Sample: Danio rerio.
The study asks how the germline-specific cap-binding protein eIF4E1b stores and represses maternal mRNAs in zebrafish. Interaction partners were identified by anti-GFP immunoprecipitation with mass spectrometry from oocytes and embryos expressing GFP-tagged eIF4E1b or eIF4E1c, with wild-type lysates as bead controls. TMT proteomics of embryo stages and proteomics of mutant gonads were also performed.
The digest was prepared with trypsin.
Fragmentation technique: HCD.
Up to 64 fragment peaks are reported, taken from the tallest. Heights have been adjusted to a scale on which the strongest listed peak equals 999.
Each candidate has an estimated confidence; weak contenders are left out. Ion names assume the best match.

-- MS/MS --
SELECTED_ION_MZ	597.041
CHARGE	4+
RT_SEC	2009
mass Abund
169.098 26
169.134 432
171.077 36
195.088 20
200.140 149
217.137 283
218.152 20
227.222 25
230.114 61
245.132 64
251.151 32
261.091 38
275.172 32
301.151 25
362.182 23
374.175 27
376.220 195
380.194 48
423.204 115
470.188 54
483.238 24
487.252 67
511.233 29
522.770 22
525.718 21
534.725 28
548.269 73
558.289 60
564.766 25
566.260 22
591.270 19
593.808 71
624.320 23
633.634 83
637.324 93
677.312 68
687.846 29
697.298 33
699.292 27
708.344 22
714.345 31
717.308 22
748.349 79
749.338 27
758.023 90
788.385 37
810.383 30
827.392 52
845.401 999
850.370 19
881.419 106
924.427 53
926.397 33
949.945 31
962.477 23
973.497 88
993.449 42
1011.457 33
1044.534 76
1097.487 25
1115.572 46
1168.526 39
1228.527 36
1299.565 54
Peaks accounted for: y2 +AK at 218.152, y3 +G at 275.172, y4 +T at 376.220, y6 +GD at 548.269, y7 +E at 677.312, y8 +A at 748.349, y9 +P at 845.401, y9^2 at 423.204, y10 +K at 973.497, y11 +A at 1044.534, y11^2 at 522.770, y12 +A at 1115.572, y12^2 at 558.289, y13^2 +A at 593.808, y14^2 +S at 637.324, y15^2 +T at 687.846, y18^2 +GGS at 788.385, y20^2 +GE at 881.419, y21^2 +H at 949.945, y21^3 at 633.634, y23^3 +EL at 714.345, y24^3 +M at 758.023, b2 +LM at 245.132, b3 +E at 374.175, b5 +LH at 624.320, b7 +GE at 810.383, b9 +GG at 924.427, b10 +S at 1011.457, y2-18 at 200.140, y9-18 at 827.392, b10-18 at 993.449, b12-18^2 at 591.270, a2 at 217.137, int PA at 169.098, int HG at 195.088, int SAA at 230.114, int LH at 251.151, int ME at 261.091, int SAAA at 301.151, int ELH-18 at 362.182, int ELH at 380.194, int PAEGD at 470.188, int MELH at 511.233
Possible sequences: {"LMELHGEGGSTSAAAKPAEGDTGAK": 0.99}
Mods: none
Calculated monoisotopic mass: 2384.1278 Da
From protein: Small ribosomal subunit protein eS1 (rps3a, Q6PBY1)
Protein positions: 228-252
Observed mass: 2384.135 Da
Order taken from the database: G6-E7, G20-D21, A24-K25